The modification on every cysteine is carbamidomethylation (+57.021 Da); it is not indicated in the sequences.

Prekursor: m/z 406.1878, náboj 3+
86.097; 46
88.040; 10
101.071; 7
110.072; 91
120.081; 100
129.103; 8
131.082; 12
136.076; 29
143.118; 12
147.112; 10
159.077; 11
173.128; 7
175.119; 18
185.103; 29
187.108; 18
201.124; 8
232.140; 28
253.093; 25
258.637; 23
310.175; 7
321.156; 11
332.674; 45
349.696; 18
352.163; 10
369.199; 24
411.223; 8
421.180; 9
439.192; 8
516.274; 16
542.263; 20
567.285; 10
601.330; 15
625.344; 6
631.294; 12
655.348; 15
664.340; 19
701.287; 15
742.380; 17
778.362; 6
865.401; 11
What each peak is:
m/z 175.119: y1 +R
m/z 232.140: y2 +G
m/z 369.199: y3 +H
m/z 185.103: y3++
m/z 258.637: y4++ +F
m/z 631.294: y5 +D
m/z 778.362: y6 +F
m/z 865.401: y7 +S
m/z 253.093: b2 +HD
m/z 352.163: b3 +V
m/z 439.192: b4 +S
m/z 701.287: b6 +FD
m/z 421.180: b4-H2O
m/z 187.108: VS internal
m/z 88.040: immonium D
m/z 110.072: immonium H
m/z 120.081: immonium F
Peptide: HDVSFDFHGR - 0.99
Modifications: none; Molecular formula: C54H73N17O16; Precursor error: -0.5 ppm; Backbone bonds with an ion: 8 of 9; Source protein: Nucleoporin SEH1 (SEH1L, Q96EE3); Position in protein: 16-25; Protein's organism: Homo sapiens; Measured neutral mass: 1215.542 Da; Stretches of unproven order: H1-D2

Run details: Biological source: Homo sapiens. Spectra were acquired by HCD fragmentation.